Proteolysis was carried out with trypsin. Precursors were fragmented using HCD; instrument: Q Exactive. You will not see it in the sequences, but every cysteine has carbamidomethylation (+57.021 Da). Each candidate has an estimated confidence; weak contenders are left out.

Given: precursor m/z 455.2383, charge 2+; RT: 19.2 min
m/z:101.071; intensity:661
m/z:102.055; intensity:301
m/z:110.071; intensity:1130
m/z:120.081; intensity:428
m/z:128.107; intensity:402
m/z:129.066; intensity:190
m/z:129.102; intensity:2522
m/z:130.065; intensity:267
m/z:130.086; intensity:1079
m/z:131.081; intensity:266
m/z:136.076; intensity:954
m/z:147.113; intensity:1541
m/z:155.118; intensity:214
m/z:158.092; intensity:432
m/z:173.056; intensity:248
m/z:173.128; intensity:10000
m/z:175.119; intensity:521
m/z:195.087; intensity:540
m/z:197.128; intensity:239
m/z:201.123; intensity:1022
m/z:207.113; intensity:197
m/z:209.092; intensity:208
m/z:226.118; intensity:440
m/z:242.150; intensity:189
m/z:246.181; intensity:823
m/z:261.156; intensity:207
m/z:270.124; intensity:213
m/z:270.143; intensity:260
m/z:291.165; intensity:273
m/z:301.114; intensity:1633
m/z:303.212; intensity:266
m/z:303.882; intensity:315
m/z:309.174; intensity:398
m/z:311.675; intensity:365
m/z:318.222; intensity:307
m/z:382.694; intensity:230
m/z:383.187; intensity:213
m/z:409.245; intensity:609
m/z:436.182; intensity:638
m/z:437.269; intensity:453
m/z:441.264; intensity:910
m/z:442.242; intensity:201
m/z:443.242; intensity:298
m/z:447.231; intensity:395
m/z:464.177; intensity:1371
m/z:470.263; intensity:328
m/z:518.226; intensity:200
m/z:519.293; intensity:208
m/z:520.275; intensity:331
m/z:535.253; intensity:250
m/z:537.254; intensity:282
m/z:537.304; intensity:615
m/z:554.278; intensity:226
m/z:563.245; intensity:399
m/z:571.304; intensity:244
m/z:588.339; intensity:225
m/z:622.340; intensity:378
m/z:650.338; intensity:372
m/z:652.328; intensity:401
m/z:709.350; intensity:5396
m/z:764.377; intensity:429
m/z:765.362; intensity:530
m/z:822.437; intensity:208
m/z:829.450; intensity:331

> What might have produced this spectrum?
SLGDQYVK (firm, 99%)

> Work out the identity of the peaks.
y_1 (147.11); y_2 (246.18); y_3 (409.25); y_4 (537.30); y_5 (652.33); y_6 (709.35); y_7 (822.44); b_2 (201.12); y_1-H2O (129.10); y_1-NH3 (130.09); y_4-H2O (519.29); y_4-NH3 (520.28); a_2 (173.13); GD internal (173.06); GDQ internal (301.11); GDQY internal (464.18); immonium Q (101.07); immonium Y (136.08)

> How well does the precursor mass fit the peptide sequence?
Calculation gives m/z 455.2374, hence an error of +1.9 ppm.